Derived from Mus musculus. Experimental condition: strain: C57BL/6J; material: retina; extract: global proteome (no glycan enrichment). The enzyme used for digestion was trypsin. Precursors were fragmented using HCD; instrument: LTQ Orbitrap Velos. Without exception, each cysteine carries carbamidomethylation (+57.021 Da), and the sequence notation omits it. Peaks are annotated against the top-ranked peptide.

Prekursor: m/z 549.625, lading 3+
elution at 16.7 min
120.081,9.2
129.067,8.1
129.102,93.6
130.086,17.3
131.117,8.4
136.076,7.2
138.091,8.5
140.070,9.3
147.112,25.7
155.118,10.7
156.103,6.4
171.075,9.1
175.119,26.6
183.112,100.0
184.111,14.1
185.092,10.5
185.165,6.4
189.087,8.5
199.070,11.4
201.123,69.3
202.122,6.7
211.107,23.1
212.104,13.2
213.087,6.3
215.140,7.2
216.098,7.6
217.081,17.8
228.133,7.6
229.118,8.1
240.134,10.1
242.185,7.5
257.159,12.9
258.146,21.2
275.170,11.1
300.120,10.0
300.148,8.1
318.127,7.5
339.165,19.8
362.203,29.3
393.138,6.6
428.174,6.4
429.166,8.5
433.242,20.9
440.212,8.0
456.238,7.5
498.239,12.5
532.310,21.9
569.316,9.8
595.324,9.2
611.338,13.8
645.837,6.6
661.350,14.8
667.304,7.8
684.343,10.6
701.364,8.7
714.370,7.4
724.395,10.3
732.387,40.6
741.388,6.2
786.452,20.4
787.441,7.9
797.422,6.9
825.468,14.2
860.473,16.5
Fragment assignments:
y1 +K: 147.112
y2 +Q: 275.170
y2^2: 138.091
y3 +S: 362.203
y4 +A: 433.242
y5 +V: 532.310
y6 +E: 661.350
y7 +A: 732.387
y8 +K: 860.473
y11^2 +SEL: 595.324
b2 +EV: 229.118
y1-H2O: 129.102
y1-NH3: 130.086
y2-H2O: 257.159
y2-NH3: 258.146
y7-H2O: 714.370
y13-NH3^2: 701.364
b2-H2O: 211.107
b3-H2O: 339.165
b4-H2O: 440.212
a2: 201.123
int. TSE-H2O: 300.120
int. TSE: 318.127
Candidate: EVQTSELKAEVASQK
Reliability: 99%
PTMs: none | Chemical formula: C69H119N19O27 | Theoretical neutral mass: 1645.8523 Da | Share of listed intensity explained: 51% | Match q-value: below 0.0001 | From protein: Band 4.1-like protein 2 (Epb41l2, O70318) | Residues: 189-203 | Organism: Mus musculus